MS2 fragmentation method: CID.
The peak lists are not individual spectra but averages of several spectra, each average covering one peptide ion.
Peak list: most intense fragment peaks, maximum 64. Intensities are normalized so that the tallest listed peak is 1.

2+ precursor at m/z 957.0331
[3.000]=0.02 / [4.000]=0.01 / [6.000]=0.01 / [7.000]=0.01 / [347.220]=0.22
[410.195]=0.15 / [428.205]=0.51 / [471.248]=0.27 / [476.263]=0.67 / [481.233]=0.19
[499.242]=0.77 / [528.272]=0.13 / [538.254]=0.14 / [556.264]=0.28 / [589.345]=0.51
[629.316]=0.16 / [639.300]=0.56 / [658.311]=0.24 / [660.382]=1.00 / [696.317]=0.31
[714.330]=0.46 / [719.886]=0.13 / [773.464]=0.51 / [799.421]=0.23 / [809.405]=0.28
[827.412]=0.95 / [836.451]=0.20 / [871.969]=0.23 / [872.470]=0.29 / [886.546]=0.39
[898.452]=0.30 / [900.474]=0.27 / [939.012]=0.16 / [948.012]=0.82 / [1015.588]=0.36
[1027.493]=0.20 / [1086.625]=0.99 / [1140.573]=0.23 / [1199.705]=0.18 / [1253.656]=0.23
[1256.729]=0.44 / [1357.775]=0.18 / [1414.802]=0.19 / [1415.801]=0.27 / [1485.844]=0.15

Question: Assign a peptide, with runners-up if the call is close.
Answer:
1) LGAGEAGTGIAELIALEISK 99%

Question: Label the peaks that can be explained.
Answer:
* 660.382 = y(6)
* 1086.625 = y(10)
* 827.412 = b(10)
* 948.012 = parent-H2O(2+)
* 499.242 = b(6)
* 476.263 = y(4)
* 639.300 = b(8)-H2O
* 589.345 = y(5)
* 428.205 = b(5)
* 773.464 = y(7)
* 714.330 = b(9)
* 1256.729 = y(12)
* 886.546 = y(8)
* 1015.588 = y(9)
* 696.317 = b(9)-H2O
* 898.452 = b(11)
* 872.470 = y(18)(2+)+i
* 809.405 = b(10)-H2O
* 556.264 = b(7)
* 1415.801 = y(14)+i
* 900.474 = y(19)(2+)
* 471.248 = a(6)
* 799.421 = y(16)-NH3(2+)
* 1140.573 = b(13)
* 871.969 = y(18)(2+)
* 1253.656 = b(14)
* 347.220 = y(3)
* 1027.493 = b(12)
* 836.451 = y(17)(2+)
* 481.233 = b(6)-H2O
* 1414.802 = y(14)
* 1199.705 = y(11)
* 1357.775 = y(13)
* 410.195 = b(5)-H2O
* 1485.844 = y(15)
* 538.254 = b(7)-H2O
* 528.272 = a(7)